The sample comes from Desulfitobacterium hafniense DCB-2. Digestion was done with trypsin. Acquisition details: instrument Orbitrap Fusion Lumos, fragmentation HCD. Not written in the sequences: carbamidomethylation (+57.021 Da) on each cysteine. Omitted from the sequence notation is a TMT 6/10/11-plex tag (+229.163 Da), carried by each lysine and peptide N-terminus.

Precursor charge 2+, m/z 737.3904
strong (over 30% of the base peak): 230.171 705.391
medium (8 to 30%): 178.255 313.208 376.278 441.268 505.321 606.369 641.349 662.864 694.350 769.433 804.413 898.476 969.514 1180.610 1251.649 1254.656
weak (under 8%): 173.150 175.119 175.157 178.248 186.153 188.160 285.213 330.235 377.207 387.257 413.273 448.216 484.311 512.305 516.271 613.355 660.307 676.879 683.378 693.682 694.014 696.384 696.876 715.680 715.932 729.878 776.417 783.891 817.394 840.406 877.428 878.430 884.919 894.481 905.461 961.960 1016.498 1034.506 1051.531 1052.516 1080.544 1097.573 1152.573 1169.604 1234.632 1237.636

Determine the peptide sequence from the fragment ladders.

The precursor's neutral mass is 1472.766 Da, given m/z 737.3904 and charge 2+.

y series, read from the C-terminus, beginning at water plus a proton (19.018):
y1 376.278: +357.260 = K(+229.16)
y2 505.321: +129.043 = E
y3 606.369: +101.048 = T
y4 769.433: +163.064 = Y
y5 898.476: +129.043 = E
y6 969.514: +71.038 = A
y7 1097.573: +128.059 = Q
From the last y ion up to MH+: 376.20 = M(+15.99) with the terminal +229.16

Peptide: M[+15.9949]QAEYTEK | calculated mass: 1472.759 Da.

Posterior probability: 0.99
Matched peaks: intact tag at 230.171; y1 at 376.278; b1 at 377.207; b2-CH4SO at 441.268; y2 at 505.321; b3-CH4SO at 512.305; y3 at 606.369; b4-CH4SO at 641.349; prec-CH4SO++ at 705.391; y4 at 769.433; b5-CH4SO at 804.413; y5 at 898.476; b6-CH4SO at 905.461; y6 at 969.514; b7-CH4SO at 1034.506; y7-NH3 at 1080.544; y7 at 1097.573